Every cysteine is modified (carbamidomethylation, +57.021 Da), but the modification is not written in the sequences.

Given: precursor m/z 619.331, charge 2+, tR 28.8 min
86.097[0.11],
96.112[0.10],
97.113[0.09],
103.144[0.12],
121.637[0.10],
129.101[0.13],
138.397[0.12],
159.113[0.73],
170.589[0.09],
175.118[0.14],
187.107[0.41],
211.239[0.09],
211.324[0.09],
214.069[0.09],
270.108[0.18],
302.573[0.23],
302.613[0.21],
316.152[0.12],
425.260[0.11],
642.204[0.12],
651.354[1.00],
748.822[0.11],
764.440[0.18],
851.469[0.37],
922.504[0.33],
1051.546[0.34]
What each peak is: 175.118 y1 +R, 425.260 y3 +HL, 651.354 y5 +PE, 764.440 y6 +I, 851.469 y7 +S, 922.504 y8 +A, 1051.546 y9 +E, 187.107 b2 +SV, 316.152 b3 +E, 159.113 a2, 86.097 imm L/I
Best hit: SVEASIPEHLR
Posterior probability: 99%
Mods: none
Bond coverage: 7 of 10
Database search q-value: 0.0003
Source protein: Alpha-1,4 glucan phosphorylase (ASPBRDRAFT_671154, A0A1L9UPZ3)
Organism: Aspergillus brasiliensis

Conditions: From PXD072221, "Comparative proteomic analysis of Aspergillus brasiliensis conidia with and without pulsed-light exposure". In terms of species, the sample is from Aspergillus brasiliensis CBS 101740. Digestion: trypsin. These spectra were measured on Q Exactive HF.